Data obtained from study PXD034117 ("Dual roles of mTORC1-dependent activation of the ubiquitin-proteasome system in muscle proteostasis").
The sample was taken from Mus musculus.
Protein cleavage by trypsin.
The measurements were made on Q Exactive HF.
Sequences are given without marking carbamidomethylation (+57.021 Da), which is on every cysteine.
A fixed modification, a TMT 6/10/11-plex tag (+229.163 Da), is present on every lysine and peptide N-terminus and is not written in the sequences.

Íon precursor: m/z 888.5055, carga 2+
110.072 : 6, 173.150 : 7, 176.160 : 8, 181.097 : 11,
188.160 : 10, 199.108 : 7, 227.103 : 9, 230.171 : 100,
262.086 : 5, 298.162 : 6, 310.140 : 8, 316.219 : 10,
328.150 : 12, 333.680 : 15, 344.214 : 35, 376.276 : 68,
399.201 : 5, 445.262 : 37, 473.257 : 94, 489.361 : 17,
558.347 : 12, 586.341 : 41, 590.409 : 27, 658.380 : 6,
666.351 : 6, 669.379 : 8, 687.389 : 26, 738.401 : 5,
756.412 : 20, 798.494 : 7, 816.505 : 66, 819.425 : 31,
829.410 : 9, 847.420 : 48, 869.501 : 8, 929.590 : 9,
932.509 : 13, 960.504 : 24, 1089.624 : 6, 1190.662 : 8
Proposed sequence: NEITCLPETIK
Est. probability: 99%
Mods: only the fixed ones; Chemical formula: C72[13C]8H136N16[15N]2O24S; Precursor error: +3.4 ppm; Share of listed intensity explained: 87%; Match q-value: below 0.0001; Source protein: Leucine-rich repeat-containing protein 39 (Lrrc39, Q8BGI7); Observed mass: 1774.996 Da; Order taken from the database: P7-E8
What each peak is:
376.276  y1 +K
489.361  y2 +I
590.409  y3 +T
816.505  y5 +PE
929.590  y6 +L
1089.624  y7 +C
1190.662  y8 +T
344.214  b1 +N
473.257  b2 +E
586.341  b3 +I
687.389  b4 +T
847.420  b5 +C
960.504  b6 +L
798.494  y5-H2O
669.379  b4-H2O
829.410  b5-H2O
316.219  a1
445.262  a2
558.347  a3
819.425  a5
932.509  a6
199.108  int PE-CO
227.103  int PE
262.086  int TC
310.140  int PET-H2O
328.150  int PET
230.171  whole tag